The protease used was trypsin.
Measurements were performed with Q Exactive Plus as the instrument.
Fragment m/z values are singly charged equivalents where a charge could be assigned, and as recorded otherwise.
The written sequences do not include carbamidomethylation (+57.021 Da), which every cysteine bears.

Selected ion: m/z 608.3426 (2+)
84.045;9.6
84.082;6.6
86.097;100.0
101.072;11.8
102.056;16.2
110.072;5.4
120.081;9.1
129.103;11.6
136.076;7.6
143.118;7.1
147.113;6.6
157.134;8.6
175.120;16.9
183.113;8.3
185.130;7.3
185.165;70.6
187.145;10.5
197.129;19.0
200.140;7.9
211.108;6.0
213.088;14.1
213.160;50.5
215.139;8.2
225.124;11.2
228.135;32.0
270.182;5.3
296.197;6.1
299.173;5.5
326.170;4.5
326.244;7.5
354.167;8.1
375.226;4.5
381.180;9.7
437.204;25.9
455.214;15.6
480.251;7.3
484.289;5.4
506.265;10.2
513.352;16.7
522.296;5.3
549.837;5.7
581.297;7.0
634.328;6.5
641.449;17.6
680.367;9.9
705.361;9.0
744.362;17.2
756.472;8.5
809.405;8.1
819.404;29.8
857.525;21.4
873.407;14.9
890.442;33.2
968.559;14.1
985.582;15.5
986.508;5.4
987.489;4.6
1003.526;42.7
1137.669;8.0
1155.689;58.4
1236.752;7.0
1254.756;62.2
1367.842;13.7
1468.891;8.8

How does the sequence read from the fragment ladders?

A neutral mass of 1214.671 Da follows from the precursor at m/z 608.3426 with charge 2+.

The y ions, taken from the C-terminus, build up from water plus a proton (19.018):
y1 147.113: +128.095 = K
y3 375.226: +228.113 = tentatively D + L/I, or E + V, or M + P, order unknown
y4 506.265: +131.039 = M
y5 634.328: +128.063 = Q
y6 705.361: +71.033 = A
y7 819.404: +114.043 = N
y8 890.442: +71.038 = A
y9 1003.526: +113.084 = L/I
How far from the last y ion to MH+? 212.15 = tentatively L/I + V, order unknown

Take a proton (1.007) as the start and read the b series from the N-terminus:
b2 213.160: +212.153 = tentatively L/I + V, order unknown
b3 326.244: +113.084 = L/I

These singly charged ions give only part of the sequence: <212.153>LANAQM<228.113>K. Mass does not tell L from I, so L stands for either.

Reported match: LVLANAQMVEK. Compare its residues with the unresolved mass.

212.153: LV, 212.152 by calculation
228.113: VE, 228.111 by calculation
Total: 1214.669 Da calculated, 1214.671 Da from the precursor.

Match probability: 99%
Ions assigned:
m/z 86.097: Imm-L/I
m/z 185.165: a2
m/z 213.160: b2
m/z 1003.526: y9
m/z 890.442: y8
m/z 819.404: y7
m/z 102.056: Imm-E
m/z 101.072: Imm-Q
m/z 129.103: y1-18
m/z 506.265: y4
m/z 84.045: Imm-E-18
m/z 705.361: y6
m/z 157.134: LA-28 internal
m/z 326.244: b3
m/z 185.130: LA internal
m/z 147.113: y1
m/z 84.082: Imm-K-17
m/z 634.328: y5
m/z 299.173: LAN internal
m/z 986.508: y9-17
m/z 375.226: y3